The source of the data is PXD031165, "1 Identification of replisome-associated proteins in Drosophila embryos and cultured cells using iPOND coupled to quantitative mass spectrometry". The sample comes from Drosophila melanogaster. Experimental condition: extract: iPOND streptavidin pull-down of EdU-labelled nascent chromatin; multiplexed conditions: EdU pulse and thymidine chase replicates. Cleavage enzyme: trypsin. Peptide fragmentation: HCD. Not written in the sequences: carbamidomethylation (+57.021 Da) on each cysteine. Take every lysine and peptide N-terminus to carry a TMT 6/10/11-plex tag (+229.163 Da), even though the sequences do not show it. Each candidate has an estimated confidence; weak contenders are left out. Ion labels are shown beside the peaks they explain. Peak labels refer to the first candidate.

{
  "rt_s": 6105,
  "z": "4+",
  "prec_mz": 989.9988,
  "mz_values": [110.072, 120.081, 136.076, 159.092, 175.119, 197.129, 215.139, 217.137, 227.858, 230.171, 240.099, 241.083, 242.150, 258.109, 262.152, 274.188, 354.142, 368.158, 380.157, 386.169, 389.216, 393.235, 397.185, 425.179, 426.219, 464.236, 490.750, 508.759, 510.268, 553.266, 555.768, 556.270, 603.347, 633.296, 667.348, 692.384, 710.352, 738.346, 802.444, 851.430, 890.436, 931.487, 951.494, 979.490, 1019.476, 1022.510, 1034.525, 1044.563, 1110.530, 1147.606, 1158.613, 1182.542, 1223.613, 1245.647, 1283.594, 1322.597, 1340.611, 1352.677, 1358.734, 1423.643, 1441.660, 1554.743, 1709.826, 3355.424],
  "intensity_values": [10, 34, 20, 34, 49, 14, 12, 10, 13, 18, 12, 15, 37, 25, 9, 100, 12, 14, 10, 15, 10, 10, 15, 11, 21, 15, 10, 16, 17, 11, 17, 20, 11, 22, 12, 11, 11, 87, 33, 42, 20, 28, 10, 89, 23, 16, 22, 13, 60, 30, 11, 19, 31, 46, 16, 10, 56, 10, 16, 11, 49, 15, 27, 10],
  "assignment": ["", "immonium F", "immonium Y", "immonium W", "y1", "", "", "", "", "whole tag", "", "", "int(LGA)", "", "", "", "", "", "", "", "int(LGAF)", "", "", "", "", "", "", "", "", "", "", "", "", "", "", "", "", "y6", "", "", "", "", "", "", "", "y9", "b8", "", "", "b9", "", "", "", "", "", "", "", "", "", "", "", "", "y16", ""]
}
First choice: IDDTTSTALWELGAFGIQVPSEFGGLGLNNTQYGR (confidence 60%)